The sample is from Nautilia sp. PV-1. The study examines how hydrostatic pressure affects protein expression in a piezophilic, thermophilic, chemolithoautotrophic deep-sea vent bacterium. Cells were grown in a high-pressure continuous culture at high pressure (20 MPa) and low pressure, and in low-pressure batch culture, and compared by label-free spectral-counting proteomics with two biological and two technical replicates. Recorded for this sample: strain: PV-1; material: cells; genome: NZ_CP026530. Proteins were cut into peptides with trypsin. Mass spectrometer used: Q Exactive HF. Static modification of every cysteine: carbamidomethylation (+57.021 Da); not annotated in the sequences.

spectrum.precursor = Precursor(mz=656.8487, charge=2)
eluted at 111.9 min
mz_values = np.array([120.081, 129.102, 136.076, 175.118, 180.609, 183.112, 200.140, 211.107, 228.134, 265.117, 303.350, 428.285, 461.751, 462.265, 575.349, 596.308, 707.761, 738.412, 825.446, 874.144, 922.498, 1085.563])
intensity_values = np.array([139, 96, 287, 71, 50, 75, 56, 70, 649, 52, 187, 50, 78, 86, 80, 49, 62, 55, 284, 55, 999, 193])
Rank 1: LNYPSYISSIR
Probability correct: 99%
Calculated mass: 1311.6823 Da
Precursor mass error: +0.4 ppm
Intensity explained: 78%
Bonds covered: 7 of 10
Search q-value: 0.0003
Stretches of unproven order: L1-N2, S8-I10
Marked peaks:
* 175.118 = y1
* 462.265 = y4
* 575.349 = y5
* 738.412 = y6
* 825.446 = y7
* 922.498 = y8
* 461.751 = y8 2+
* 1085.563 = y9
* 228.134 = b2
* 211.107 = b2-NH3
* 200.140 = a2
* 136.076 = imm Y